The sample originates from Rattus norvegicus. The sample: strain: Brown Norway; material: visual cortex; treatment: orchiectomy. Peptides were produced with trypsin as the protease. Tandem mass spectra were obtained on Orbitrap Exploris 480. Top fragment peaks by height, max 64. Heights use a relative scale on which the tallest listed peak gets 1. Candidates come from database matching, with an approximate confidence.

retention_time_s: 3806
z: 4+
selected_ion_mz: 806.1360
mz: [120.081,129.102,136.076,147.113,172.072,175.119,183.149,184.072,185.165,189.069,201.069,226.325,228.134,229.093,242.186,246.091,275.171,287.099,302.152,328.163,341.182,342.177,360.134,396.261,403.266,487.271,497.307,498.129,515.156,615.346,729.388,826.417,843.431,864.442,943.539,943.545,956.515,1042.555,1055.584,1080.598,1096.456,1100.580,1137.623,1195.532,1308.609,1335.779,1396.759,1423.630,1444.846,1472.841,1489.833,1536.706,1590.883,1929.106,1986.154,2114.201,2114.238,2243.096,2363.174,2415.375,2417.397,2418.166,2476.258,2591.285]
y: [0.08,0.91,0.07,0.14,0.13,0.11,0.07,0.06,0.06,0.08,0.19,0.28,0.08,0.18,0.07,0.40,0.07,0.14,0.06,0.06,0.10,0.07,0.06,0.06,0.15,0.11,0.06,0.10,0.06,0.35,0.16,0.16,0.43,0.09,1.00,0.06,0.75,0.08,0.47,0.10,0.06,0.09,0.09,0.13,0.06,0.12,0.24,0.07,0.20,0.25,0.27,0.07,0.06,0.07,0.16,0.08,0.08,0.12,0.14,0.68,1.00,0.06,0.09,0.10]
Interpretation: MNNGDVDLTNDRYSMVGGNLVINNPDKQK (99%)
PTMs: none
Precursor mass error: -2.9 ppm
Bond coverage: 14 of 28
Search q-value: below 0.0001
Order not fixed by the main ion series: M1-N2, G4-V6, T9-V16, G17-L20, P25-D26
Identified fragments:
ion	m/z
y1	147.113
y2	275.171
y3	403.266
y5	615.346
y6	729.388
y7	843.431
y8	956.515
y9	1055.584
y13	1396.759
y21	2363.174
y22	2476.258
y23	2591.285
y23^3	864.442
b2	246.091
b3	360.134
y1-H2O	129.102
b5-NH3	515.156
internal GGN	229.093
internal NGD	287.099
internal VGGN	328.163
internal PDK	341.182
internal INN	342.177
imm(Y)	136.076
Probably mixed in: MGLKGPLKTPIAAGHPSMNLLLR (3+, m/z 805.80): y1 175.119, b2 189.069, b3 302.152, b5 487.271, y8 943.539, y9 1080.598, y10 1137.623, b14 1335.779, b15 1472.841, y14 1489.833, y15 1590.883, y18 1929.106, y20 2114.238